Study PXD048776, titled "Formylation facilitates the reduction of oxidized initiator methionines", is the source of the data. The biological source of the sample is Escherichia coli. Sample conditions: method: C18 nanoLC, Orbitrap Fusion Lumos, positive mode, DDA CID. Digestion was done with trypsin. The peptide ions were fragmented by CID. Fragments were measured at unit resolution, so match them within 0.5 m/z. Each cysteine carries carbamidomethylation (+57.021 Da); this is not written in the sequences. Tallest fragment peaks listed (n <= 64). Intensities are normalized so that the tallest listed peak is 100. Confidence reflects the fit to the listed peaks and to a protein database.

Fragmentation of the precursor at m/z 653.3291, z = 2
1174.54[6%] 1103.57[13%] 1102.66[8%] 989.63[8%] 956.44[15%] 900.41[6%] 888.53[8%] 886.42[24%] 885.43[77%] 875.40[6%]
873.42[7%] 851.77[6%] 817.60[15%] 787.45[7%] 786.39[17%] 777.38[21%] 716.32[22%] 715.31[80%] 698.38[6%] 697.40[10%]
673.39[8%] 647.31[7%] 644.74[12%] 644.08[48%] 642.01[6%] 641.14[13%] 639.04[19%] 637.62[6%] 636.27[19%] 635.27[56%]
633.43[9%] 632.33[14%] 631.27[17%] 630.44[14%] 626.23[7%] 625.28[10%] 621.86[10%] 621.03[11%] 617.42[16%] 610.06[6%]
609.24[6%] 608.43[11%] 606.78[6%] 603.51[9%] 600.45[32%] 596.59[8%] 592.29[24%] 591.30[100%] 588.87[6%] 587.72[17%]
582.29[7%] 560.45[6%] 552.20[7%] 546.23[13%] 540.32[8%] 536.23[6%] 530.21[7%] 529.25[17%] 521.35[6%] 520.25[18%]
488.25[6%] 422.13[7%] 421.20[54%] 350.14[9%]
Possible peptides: {"DLTQAWAVAM(+15.99)AL": "very strong, 99%"}
Modified residues: oxidation on M10 | Calculated mass: 1304.6435 Da | Explained intensity: 55% | Cleavages seen: 7 of 11 | Taxon: Escherichia coli | Cleavage: one end was not made by the enzyme
Fragment annotation: y3 350.14 | y4 421.20 | y4 M+1 422.13 | y5 520.25 | y5 M+1 521.35 | b5 529.25 | b5 M+1 530.21 | y6 591.30 | y6 M+1 592.29 | precursor-H2O 2+ 644.08 | b6-H2O 697.40 | b6 715.31 | b6 M+1 716.32 | y7 777.38 | b7 786.39 | b7 M+1 787.45 | b8 885.43 | b8 M+1 886.42 | b9 956.44 | b10 1103.57 | b11 1174.54